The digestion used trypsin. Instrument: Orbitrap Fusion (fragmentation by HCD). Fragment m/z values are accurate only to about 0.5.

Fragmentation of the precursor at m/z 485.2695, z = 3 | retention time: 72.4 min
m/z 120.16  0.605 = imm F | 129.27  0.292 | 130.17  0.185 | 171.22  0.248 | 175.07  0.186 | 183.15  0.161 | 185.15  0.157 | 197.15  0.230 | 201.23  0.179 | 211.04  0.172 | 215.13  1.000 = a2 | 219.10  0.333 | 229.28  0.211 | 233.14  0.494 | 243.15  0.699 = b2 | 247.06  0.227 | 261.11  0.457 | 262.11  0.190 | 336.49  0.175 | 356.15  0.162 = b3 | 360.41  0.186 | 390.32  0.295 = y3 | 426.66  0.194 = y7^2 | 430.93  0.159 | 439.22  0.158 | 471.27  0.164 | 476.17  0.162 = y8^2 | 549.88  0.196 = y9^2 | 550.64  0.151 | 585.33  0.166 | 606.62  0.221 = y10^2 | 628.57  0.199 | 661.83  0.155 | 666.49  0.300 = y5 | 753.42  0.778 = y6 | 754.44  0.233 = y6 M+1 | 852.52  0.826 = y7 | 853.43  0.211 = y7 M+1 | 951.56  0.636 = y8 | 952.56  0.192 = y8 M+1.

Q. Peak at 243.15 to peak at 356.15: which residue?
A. The interval measures 113.00 and matches leucine or isoleucine (L/I), residue mass 113.08.

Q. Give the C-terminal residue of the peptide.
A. K, lysine.

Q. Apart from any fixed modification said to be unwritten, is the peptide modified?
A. No, there is none to report.

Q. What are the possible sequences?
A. LELFVVSFEKDK - high

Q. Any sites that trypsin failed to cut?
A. Uncut after K10; total 1.